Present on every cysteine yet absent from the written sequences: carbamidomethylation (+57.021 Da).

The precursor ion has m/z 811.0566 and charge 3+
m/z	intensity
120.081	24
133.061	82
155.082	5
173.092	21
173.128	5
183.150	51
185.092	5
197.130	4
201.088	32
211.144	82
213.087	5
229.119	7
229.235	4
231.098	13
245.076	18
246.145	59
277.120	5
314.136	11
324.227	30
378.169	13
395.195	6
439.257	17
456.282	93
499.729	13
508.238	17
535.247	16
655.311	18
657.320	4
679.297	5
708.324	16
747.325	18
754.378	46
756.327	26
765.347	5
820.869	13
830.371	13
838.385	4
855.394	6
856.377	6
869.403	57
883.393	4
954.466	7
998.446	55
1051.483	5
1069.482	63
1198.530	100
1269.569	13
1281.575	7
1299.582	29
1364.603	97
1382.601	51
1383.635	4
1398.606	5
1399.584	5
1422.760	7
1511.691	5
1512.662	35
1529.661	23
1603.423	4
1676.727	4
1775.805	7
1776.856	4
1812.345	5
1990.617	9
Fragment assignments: 120.081: imm. F, 133.061: y1, 173.092: a2, 201.088: b2, 229.119: y2-NH3, 246.145: y2, 314.136: internal-PSE, 324.227: internal-PII, 378.169: internal-TEF, 395.195: b4, 439.257: y4-NH3, 456.282: y4, 508.238: internal-PPPSE, 655.311: internal-PPPSEF, 708.324: b7, 855.394: b8, 954.466: b9, 1051.483: b10-H2O, 1069.482: b10, 1198.530: b11, 1269.569: b12, 1398.606: b13
Matches: {"AEPPPSEFVDEAETTEFVPIIN": 0.99}
Chemical formula: C110H163N23O39; Monoisotopic mass: 2430.1479 Da; Error: +0.0 ppm; Matched intensity: 45%; Backbone bonds with an ion: 12 of 21; Taxon: Trichoplusia ni

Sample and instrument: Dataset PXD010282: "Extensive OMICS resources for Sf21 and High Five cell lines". Organisms in this study: Spodoptera frugiperda and Trichoplusia ni. Recorded for this sample: strain: High Five; material: cells; extract: tryptic peptides, high pH reversed-phase prefractionated; method: MaxQuant Andromeda peak list, HCD FTMS. The protease used was trypsin. Processing: isotope clusters collapsed and converted to charge 1; other peaks left as measured.